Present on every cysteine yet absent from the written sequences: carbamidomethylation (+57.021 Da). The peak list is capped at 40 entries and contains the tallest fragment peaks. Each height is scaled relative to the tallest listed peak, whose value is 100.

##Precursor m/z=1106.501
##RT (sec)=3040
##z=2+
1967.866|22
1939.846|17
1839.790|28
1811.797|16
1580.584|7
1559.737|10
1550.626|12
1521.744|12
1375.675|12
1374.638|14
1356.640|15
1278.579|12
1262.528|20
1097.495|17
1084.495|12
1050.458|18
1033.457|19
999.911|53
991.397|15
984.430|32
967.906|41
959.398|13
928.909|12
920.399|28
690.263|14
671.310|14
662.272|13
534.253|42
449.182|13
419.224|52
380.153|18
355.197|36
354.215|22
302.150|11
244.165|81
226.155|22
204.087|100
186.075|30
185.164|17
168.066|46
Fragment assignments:
244.165,y2 +PK
1521.744,y12
690.263,b6
1050.458,b9 +FGR
1839.790,b15
920.399,b15++
1967.866,b16 +Q
984.430,b16++
226.155,y2-H2O
354.215,y3-H2O
355.197,y3-NH3
662.272,a6
1811.797,a15
1939.846,a16
1097.495,prec-NH3++
Top hit: TACYGHFGRPEFTWEQPK picked at isotope +1 (confidence 60%)
Observed mass: 2210.987 Da (M+1 peak)

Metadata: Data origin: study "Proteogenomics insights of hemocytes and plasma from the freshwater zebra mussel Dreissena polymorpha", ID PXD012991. Origin (species): Dreissena polymorpha. Proteins were subjected to digestion with trypsin. Instrument: Q Exactive.